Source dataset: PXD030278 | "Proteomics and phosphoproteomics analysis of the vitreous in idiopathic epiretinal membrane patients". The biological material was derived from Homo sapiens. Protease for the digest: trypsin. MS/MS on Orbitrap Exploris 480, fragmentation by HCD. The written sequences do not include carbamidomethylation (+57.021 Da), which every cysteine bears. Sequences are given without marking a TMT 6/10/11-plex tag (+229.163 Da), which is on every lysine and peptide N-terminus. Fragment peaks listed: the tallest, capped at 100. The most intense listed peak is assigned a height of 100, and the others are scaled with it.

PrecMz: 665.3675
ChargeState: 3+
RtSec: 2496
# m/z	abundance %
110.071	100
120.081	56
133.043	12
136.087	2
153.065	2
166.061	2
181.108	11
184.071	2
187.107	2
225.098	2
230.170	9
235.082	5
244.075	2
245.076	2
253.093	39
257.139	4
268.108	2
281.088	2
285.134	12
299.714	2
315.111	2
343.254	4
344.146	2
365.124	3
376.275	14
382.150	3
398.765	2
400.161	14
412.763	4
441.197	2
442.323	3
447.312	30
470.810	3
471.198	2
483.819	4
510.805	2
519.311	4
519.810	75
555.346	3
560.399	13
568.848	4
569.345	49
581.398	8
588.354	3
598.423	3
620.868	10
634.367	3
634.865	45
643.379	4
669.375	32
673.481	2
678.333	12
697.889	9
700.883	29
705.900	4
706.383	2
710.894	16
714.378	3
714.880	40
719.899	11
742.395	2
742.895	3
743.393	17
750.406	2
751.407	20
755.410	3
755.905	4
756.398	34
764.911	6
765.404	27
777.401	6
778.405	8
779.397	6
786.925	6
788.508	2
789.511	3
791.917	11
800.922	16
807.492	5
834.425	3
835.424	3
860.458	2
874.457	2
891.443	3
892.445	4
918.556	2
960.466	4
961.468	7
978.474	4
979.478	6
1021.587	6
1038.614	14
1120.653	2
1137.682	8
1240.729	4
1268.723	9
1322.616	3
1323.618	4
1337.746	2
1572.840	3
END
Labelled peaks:
y1 +K	376.275
y2 +A	447.312
y3 +I	560.399
y4 +L	673.481
y5 +D	788.508
b4	678.333
b5 +V	777.401
b6 +G	834.425
b7 +G	891.443
b8 +S	978.474
b8-H2O	960.466
tag ion	230.170
Best hit: TMSEVGGSVEDLIAK
Conf.: 90%
Modifications: only the fixed ones | Formula: C80[13C]8H150N18[15N]2O29S | Intensity explained: 10% | Bonds covered: 10 of 14 | From protein: Cathepsin D (CTSD, P07339) | Position in protein: 35-49 | Taxon: Homo sapiens | Order not shown by the fragments: T1-E4, V9-E10